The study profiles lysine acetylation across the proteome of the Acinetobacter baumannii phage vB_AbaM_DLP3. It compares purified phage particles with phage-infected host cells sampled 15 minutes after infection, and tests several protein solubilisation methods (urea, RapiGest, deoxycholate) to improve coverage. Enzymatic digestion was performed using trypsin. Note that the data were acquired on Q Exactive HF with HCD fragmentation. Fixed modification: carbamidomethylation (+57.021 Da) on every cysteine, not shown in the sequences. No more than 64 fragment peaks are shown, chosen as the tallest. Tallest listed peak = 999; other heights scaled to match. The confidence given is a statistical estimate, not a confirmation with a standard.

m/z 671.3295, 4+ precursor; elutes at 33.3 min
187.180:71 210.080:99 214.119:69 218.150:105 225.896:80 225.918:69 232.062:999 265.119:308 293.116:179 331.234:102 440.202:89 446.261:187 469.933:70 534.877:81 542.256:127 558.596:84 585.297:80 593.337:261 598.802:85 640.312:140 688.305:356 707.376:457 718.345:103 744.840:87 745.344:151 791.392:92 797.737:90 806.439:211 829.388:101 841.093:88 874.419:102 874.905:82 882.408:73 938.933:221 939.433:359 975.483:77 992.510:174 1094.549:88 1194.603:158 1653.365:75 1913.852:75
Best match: YEDTVHHLADHGITTGEVNFDLAK (99%)
Elemental formula: C118H176N32O40; Mass error: +6.2 ppm; Bonds covered: 12 of 23
Peak identities: [(707.376, "y6"), (939.433, "b17 2+ isotope"), (688.305, "b12 2+"), (265.119, "a2"), (593.337, "y5"), (938.933, "b17 2+"), (806.439, "y7"), (446.261, "y4"), (293.116, "b2"), (992.510, "y9"), (1194.603, "y11"), (745.344, "b13 2+ isotope"), (218.150, "y2"), (331.234, "y3"), (874.419, "b16 2+"), (440.202, "b11 3+"), (744.840, "b13 2+"), (975.483, "y9-NH3"), (214.119, "int. VN")]